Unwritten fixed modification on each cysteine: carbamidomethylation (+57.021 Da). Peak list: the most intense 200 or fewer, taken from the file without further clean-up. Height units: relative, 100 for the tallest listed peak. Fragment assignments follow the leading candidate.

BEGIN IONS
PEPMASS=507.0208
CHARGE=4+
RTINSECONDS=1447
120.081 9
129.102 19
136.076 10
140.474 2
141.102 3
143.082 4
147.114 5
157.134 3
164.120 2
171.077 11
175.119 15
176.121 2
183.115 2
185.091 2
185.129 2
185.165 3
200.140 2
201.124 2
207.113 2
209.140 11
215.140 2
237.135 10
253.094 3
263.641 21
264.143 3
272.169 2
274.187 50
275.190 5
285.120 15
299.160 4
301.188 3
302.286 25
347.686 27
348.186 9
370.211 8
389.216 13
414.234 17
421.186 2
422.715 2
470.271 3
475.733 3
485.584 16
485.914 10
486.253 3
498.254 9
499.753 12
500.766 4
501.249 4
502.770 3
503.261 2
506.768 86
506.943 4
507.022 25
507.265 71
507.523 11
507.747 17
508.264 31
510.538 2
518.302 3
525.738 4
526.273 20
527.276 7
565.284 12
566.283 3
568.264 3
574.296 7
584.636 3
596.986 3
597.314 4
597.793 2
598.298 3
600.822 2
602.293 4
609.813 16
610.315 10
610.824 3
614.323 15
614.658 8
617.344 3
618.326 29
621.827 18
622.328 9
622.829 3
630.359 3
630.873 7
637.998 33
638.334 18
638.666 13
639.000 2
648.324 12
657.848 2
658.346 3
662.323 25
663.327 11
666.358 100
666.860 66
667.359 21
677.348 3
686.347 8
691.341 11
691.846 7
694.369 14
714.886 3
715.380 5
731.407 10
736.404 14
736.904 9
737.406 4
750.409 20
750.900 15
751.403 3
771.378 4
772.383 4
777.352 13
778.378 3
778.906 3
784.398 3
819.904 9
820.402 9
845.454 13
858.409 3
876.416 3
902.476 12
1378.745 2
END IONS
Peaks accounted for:
175.119,y1+
274.187,y2+
389.216,y3+
526.273,y4+
263.641,y4++
597.314,y5+
299.160,y5++
694.369,y6+
347.686,y6++
597.793,y11++
648.324,y12++
614.323,y16+++
637.998,y17+++
185.129,b2+
470.271,b4+
617.344,b5+
666.358,b12++
714.886,b13++
750.409,b14++
584.636,b16+++
508.264,y4-H2O+
677.348,y6-NH3+
657.848,b12-NH3++
157.134,a2+
502.770,prec-NH3++++
507.022,prec++++
215.140,int. LT
253.094,int. HD
421.186,int. DPAH
120.081,immonium F
176.121,y1+ M+1
264.143,y4++ M+1
275.190,y2+ M+1
348.186,y6++ M+1
527.276,y4+ M+1
598.298,y11++ M+1
614.658,y16+++ M+1
638.334,y17+++ M+1
638.666,y17+++ M+2
639.000,y17+++ M+3
658.346,b12-NH3++ M+1
666.860,b12++ M+1
667.359,b12++ M+2
Rank 1: LAERFLTAGRTDPAHDVR - high, 99%
Calculated monoisotopic mass: 2024.0552 Da; Intensity explained: 44%; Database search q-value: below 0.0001; Order taken from the database: E3-R4, A8-D12

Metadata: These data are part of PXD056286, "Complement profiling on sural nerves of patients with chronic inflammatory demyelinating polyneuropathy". Sample species: Homo sapiens. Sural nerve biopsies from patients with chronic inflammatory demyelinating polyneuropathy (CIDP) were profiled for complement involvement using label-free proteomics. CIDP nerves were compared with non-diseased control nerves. Sample conditions: material: sural nerve. Proteins were cut into peptides with trypsin. Fragment spectra were generated by HCD and measured on Q Exactive HF.